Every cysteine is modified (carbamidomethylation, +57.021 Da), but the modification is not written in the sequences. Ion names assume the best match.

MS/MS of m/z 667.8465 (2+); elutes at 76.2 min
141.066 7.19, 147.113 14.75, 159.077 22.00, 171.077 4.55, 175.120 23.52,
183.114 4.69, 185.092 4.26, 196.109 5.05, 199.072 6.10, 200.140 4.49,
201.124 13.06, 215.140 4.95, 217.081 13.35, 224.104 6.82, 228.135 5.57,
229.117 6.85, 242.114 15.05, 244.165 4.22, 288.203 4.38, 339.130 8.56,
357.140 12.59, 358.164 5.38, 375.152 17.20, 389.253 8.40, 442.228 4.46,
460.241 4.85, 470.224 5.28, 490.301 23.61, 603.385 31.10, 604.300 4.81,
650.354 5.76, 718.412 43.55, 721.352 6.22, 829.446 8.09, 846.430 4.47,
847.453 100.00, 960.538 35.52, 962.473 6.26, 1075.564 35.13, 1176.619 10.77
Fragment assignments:
175.120 y1 +R
288.203 y2 +I
389.253 y3 +T
490.301 y4 +T
603.385 y5 +I
718.412 y6 +D
847.453 y7 +E
960.538 y8 +I
1075.564 y9 +D
1176.619 y10 +T
159.077 b2 +GT
375.152 b4 +TD
829.446 y7-H2O
141.066 b2-H2O
242.114 b3-H2O
357.140 b4-H2O
470.224 b5-H2O
199.072 int TD-H2O
201.124 int DI-CO
215.140 int IT
217.081 int TD
229.117 int DI
358.164 int DIE
ID: GTTDIEDITTIR
Conf.: 0.99
Runners-up: none
Modified residues: none
Calculated mass: 1333.6725 Da
Error: +4.4 ppm
Intensity explained: 82%
Precursor neutral mass: 1333.678 Da
Residues the ladder does not order: G1-T2

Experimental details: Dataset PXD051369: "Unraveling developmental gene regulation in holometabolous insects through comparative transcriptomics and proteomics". Sample source (organism): Bombyx mori. Conditions of this sample: material: whole animal; time: pupa, day 3 post-pupation; stage: pupa. Digested with trypsin. Spectra were recorded on Orbitrap Exploris 480 using HCD fragmentation.